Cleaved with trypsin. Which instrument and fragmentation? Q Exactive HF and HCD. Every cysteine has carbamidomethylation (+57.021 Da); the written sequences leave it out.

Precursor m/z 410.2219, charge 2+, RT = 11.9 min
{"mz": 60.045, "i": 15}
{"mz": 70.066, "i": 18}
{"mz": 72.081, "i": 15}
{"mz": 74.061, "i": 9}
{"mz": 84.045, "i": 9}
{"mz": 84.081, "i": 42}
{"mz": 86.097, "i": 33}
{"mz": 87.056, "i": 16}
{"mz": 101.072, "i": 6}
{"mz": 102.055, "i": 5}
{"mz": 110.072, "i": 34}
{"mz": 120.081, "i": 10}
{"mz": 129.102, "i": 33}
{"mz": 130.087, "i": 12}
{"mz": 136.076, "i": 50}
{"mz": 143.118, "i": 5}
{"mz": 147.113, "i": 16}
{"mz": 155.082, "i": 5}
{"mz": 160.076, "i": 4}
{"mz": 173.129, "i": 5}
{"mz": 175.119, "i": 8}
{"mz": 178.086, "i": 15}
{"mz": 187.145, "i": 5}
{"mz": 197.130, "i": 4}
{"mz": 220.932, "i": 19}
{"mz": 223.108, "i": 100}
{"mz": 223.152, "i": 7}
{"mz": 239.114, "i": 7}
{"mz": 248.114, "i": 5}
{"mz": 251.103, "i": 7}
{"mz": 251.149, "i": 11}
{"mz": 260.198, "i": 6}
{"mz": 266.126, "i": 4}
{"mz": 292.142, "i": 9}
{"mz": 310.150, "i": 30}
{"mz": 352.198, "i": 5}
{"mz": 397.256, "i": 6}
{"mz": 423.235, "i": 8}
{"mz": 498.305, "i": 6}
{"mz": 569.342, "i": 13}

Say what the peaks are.
y1 +K = 147.113, y2 +L = 260.198, y3 +H = 397.256, y4 +T = 498.305, y5 +A = 569.342, b2 +SY = 251.103, y1-18 = 129.102, y1-17 = 130.087, a1 = 60.045, a2 = 223.108, int TH = 239.114, int HL = 251.149, int ATH-18 = 292.142, int ATH = 310.150, int THL = 352.198, int ATHL = 423.235, imm(T) = 74.061, imm(K-17) = 84.081, imm(L/I) = 86.097, imm(H) = 110.072, imm(Y) = 136.076

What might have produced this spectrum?
SYATHLK
ID confidence: 99%
Runners-up: none in contention

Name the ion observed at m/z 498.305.
The signal at m/z 498.305 corresponds to y4, namely the last 4 residues (THLK), charge 1+.

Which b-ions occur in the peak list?
b2.